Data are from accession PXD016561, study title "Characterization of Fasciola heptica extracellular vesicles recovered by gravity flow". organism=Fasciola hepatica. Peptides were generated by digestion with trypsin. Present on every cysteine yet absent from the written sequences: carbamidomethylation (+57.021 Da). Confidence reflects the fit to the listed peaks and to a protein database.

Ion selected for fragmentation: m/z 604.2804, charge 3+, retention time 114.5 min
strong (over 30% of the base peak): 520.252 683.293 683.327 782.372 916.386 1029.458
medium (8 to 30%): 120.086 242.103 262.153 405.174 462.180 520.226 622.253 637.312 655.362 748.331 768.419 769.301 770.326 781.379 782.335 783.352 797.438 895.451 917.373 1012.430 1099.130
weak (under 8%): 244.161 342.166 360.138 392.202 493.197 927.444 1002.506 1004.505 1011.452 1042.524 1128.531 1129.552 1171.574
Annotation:
y2	262.15
internal FQE	405.17
y4	520.23
b5-H2O	622.25
y5	683.29
b6	769.30
y6	782.37
y7	895.45
b7	916.39
b8-H2O	1011.45
b8-NH3	1012.43
b8	1029.46
y8	1042.52
b9	1128.53
y9	1171.57
Interpretation: YSNFQEFLVYEESR, 0.99
Modifications: none
Theoretical neutral mass: 1809.8210 Da
Precursor error: -0.9 ppm
Explained intensity: 57%
Bonds covered: 7 of 13
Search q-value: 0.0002
Source protein: Peptidoglycan recognition protein family domain-containing protein (D915_006630, A0A4E0RP37)
Protein positions: 1112-1125
Neutral mass: 1809.819 Da
Order not shown by the fragments: Y1-Q5, S13-R14